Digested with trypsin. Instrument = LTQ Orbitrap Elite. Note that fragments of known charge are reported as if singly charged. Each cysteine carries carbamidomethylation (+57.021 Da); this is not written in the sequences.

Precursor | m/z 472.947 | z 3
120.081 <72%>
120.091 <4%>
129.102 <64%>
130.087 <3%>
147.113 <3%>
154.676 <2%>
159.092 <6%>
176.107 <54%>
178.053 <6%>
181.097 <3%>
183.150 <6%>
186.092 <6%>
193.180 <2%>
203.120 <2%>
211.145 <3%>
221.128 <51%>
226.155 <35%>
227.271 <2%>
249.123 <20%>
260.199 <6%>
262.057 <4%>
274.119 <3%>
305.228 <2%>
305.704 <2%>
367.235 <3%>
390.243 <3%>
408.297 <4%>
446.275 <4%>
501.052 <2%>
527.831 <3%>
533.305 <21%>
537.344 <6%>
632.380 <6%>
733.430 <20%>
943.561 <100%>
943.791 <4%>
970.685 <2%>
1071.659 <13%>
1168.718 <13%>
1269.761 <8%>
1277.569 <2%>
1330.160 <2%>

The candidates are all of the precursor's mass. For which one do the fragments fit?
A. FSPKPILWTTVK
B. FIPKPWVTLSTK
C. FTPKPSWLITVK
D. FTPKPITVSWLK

FTPKPITVSWLK, labeled D. Looking at matched b and y ions, we get 2 for A, 2 for B, 6 for C and 11 for D.

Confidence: firm
Marked peaks: 147.113: y1, 260.199: y2, 446.275: y3, 533.305: y4, 632.380: y5, 733.430: y6, 943.561: y8, 1071.659: y9, 1168.718: y10, 390.243: y10+++, 1269.761: y11, 249.123: b2, 129.102: y1-H2O, 130.087: y1-NH3, 221.128: a2, 183.150: PI-CO internal, 211.145: PI internal, 226.155: PK internal, 274.119: SW internal, 537.344: PKPIT internal, 120.081: imm(F), 159.092: imm(W)